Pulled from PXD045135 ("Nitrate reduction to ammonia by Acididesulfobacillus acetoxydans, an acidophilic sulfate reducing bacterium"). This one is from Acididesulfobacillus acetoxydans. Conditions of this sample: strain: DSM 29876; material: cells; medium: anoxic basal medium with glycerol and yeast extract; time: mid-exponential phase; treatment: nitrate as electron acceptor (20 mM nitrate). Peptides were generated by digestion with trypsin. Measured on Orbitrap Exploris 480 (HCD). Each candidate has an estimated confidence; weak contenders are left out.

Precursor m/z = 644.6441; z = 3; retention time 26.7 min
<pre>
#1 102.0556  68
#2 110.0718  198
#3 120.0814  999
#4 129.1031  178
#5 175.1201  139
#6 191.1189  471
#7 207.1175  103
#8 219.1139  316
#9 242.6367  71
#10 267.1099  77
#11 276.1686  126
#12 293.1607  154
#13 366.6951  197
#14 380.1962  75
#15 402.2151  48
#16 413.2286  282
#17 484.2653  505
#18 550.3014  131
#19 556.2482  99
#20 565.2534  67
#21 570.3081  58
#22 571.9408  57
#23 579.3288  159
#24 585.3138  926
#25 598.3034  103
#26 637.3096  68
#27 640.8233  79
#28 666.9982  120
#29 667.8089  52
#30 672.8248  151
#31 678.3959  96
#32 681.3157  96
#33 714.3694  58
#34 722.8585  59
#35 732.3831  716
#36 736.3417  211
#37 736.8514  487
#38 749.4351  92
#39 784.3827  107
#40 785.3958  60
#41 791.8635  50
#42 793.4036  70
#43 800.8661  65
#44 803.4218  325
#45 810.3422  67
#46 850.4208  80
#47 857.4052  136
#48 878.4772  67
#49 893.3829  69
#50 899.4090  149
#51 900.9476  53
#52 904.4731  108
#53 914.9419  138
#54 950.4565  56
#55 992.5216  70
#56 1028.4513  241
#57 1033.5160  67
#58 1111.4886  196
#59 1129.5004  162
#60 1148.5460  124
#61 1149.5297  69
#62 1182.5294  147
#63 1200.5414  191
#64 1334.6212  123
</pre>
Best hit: AFLEHWDETAFTAHTR [99%]
Modifications: none
Molecular formula: C88H122N24O26
Calculated mass: 1930.8962 Da
Precursor mass error: +7.4 ppm
Intensity explained: 77%
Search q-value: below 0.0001
From protein: Homeodomain-like (DEACI_4029, A0A8S0XD72)
Location: 4-19
Species: Acididesulfobacillus acetoxydans
Measured neutral mass: 1930.910 Da
Fragment assignments: 102.0556 is immonium E, 110.0718 is immonium H, 120.0814 is immonium F, 175.1201 is y1, 191.1189 is a2, 207.1175 is y3²⁺, 219.1139 is b2, 242.6367 is y4²⁺, 267.1099 is int. EH, 276.1686 is y2, 293.1607 is y5²⁺, 366.6951 is y6²⁺, 380.1962 is int. LEH, 402.2151 is y7²⁺, 413.2286 is y3, 484.2653 is y4, 556.2482 is b9-H2O²⁺, 565.2534 is b9²⁺, 570.3081 is a5, 571.9408 is y14³⁺, 585.3138 is y5, 598.3034 is b5, 667.8089 is y11²⁺, 714.3694 is y6-H2O, 732.3831 is y6, 736.3417 is y12²⁺, 784.3827 is b6, 791.8635 is y13-H2O²⁺, 800.8661 is y13²⁺, 803.4218 is y7, 857.4052 is y14²⁺, 899.4090 is b7, 904.4731 is y8, 1028.4513 is b8, 1033.5160 is y9, 1111.4886 is b9-H2O, 1129.5004 is b9, 1148.5460 is y10, 1182.5294 is b10-H2O, 1200.5414 is b10, 1334.6212 is y11
Likely interfering peptide: PIRPDERDYMAQINEAKEFVR (4+, m/z 645.08): 550.3014 is y4, 579.3288 is b5, 678.3959 is y5, 749.4351 is y6, 878.4772 is y7, 992.5216 is y8